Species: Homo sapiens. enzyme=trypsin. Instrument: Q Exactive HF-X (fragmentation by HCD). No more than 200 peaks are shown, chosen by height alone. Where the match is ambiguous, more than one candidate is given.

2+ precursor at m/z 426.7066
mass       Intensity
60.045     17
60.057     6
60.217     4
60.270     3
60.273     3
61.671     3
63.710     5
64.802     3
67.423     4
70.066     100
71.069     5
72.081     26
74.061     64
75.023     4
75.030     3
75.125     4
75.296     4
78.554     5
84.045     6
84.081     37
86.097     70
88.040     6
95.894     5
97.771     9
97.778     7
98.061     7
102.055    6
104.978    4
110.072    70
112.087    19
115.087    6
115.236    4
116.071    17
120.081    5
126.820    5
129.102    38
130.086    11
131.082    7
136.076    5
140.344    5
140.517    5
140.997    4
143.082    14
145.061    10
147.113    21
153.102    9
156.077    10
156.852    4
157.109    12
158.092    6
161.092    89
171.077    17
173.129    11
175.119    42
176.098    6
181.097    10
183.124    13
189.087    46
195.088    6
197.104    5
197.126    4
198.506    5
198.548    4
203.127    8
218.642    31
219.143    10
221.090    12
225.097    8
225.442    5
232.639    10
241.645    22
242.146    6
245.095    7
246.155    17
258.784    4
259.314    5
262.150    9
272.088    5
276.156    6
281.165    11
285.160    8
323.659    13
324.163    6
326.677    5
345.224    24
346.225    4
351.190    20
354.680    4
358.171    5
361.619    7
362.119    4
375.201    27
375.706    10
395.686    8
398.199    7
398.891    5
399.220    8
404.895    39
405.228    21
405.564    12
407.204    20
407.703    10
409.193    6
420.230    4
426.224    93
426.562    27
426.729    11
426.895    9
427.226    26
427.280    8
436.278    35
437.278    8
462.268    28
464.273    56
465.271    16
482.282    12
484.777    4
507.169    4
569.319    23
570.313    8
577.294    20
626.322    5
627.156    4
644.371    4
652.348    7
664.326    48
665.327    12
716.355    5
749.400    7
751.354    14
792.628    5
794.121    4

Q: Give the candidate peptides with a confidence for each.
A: TSSDSISR
Confidence: 99%
Not ruled out: -

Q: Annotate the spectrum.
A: immonium S = 60.05; a1+ = 74.06; immonium L/I = 86.10; immonium D = 88.04; immonium R-NH3 = 112.09; y1-H2O+ = 157.11; y1-NH3+ = 158.09; a2+ = 161.09; b2-H2O+ = 171.08; y1+ = 175.12; b2+ = 189.09; y2+ = 262.15; y6-H2O++ = 323.66; y6-H2O++ M+1 = 324.16; y4+ = 462.27; y5+ = 577.29; y6+ = 664.33; y6+ M+1 = 665.33; y7+ = 751.35
Likely co-fragmented peptide: RHGIPM[Oxidation]SHVAR (3+), giving y2+ = 246.16; y3+ = 345.22; b3+ = 351.19; b4+ = 464.27; y4+ = 482.28; y5+ = 569.32; y6+ = 716.36